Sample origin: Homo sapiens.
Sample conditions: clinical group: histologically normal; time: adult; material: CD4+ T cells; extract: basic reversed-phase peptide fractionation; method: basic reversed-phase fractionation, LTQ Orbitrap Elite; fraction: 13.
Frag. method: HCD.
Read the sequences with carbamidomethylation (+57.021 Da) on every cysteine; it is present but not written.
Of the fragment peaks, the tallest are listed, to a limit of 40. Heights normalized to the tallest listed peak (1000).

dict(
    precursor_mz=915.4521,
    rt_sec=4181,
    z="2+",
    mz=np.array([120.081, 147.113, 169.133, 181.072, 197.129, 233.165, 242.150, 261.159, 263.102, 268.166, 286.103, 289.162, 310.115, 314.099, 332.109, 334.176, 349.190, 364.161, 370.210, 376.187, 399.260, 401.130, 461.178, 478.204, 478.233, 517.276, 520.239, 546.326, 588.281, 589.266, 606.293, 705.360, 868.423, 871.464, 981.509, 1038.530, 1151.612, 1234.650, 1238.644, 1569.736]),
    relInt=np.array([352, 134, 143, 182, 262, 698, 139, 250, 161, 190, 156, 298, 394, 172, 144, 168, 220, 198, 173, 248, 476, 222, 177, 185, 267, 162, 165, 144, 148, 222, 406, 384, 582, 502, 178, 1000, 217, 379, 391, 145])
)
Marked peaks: 147.113 y1 +K | 349.190 y3 +MA | 478.233 y4 +E | 606.293 y5 +Q | 705.360 y6 +V | 868.423 y7 +Y | 981.509 y8 +I | 1038.530 y9 +G | 1151.612 y10 +I | 1238.644 y11 +S | 1569.736 y14 +DSE | 261.159 b2 +LF | 376.187 b3 +D | 588.281 y5-H2O | 589.266 y5-NH3 | 233.165 a2 | 263.102 int. FD | 314.099 int. DSE-H2O | 332.109 int. DSE | 334.176 int. GIY | 520.239 int. YVQE | 120.081 imm. F
Match: LFDSESIGIYVQEMAK
Posterior probability: 99%
Mods: none | Chemical formula: C82H128N18O27S | Calculated mass: 1828.8917 Da | Error: -1.1 ppm | Intensity explained: 60% | Cleavages seen: 12 of 15 | Order not fixed by the main ion series: L1-F2, S4-E5, M14-A15